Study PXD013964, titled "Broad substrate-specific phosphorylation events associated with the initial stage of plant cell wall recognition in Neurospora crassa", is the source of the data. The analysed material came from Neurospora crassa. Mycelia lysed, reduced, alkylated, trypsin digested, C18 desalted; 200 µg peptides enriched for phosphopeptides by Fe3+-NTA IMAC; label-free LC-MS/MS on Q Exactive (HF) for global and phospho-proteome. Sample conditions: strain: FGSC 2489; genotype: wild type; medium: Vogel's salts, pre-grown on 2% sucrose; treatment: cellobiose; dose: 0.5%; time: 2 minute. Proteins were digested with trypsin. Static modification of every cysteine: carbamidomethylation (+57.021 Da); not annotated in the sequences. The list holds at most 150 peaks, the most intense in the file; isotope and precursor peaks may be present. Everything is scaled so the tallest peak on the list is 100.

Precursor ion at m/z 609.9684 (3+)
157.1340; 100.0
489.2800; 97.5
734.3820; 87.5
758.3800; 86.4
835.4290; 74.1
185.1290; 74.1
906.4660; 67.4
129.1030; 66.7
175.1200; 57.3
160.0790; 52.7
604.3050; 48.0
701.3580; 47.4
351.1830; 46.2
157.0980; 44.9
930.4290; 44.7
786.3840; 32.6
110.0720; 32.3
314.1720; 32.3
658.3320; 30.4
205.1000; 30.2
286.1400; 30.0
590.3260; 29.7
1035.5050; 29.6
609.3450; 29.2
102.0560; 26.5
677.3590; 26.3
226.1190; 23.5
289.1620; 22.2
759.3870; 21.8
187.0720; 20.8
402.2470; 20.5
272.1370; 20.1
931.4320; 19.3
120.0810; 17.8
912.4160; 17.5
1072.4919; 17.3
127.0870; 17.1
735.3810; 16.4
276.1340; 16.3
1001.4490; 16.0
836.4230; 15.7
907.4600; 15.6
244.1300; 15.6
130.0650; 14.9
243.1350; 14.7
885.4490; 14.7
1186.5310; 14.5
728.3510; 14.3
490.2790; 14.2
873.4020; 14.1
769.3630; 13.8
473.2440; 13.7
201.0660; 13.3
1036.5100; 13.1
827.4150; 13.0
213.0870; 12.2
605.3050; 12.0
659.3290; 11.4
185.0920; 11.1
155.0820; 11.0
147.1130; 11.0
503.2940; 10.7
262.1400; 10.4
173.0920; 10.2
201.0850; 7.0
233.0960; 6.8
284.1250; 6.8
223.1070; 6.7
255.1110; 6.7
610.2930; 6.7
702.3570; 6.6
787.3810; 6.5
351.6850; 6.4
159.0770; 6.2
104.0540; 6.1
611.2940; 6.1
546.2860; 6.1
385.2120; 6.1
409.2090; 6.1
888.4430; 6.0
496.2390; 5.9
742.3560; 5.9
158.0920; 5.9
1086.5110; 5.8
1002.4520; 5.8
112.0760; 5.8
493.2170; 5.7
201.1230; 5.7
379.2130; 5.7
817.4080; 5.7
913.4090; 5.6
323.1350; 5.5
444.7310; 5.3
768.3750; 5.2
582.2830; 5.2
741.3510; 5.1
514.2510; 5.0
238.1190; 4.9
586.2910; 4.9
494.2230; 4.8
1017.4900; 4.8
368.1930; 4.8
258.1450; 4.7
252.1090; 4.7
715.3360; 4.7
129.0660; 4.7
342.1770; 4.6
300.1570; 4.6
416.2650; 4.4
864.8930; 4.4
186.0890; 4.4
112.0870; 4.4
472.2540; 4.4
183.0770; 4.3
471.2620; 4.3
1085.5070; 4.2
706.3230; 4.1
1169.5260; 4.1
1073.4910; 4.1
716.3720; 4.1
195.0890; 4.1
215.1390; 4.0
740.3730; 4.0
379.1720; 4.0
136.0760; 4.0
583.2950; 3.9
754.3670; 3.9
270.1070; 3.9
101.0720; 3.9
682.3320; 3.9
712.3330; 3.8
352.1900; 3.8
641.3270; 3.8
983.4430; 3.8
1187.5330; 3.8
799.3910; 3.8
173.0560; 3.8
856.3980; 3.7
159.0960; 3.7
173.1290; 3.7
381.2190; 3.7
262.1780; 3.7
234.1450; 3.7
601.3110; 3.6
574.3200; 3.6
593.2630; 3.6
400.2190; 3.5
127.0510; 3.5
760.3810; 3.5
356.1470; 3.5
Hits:
* VGELDKNAAGDGPDSINR, almost certain
Modified residues: none
Theoretical neutral mass: 1826.8759 Da
Precursor error: +4.1 ppm
Matched intensity: 39%
Backbone bonds with an ion: 16 of 17
Measured neutral mass: 1826.883 Da
Stretches of unproven order: V1-G2
Marked peaks:
- 102.0560: E immonium
- 112.0870: R-NH3 immonium
- 129.1030: a2
- 157.0980: b2
- 158.0920: y1-NH3
- 175.1200: y1
- 258.1450: a3
- 270.1070: int(DGP)
- 272.1370: y2-NH3
- 286.1400: b3
- 289.1620: y2
- 300.1570: int(GEL)
- 342.1770: y6-H2O(2+)
- 351.1830: y6(2+)
- 351.6850: y6(2+) iso1
- 352.1900: y6(2+) iso2
- 381.2190: b4-H2O
- 402.2470: y3
- 471.2620: y4-H2O
- 472.2540: y4-NH3
- 489.2800: y4
- 490.2790: y4 iso1
- 496.2390: b5-H2O
- 514.2510: b5
- 586.2910: y5-H2O
- 604.3050: y5
- 605.3050: y5 iso1
- 701.3580: y6
- 702.3570: y6 iso1
- 706.3230: y14-H2O(2+)
- 715.3360: y14(2+)
- 740.3730: y7-H2O
- 741.3510: y7-NH3
- 758.3800: y7
- 759.3870: y7 iso1
- 827.4150: b8
- 856.3980: y17-NH3(2+)
- 873.4020: y8
- 912.4160: y9-H2O
- 930.4290: y9
- 931.4320: y9 iso1
- 983.4430: y10-H2O
- 1072.4919: y11
- 1073.4910: y11 iso1
- 1169.5260: y12-NH3
- 1186.5310: y12
- 1187.5330: y12 iso1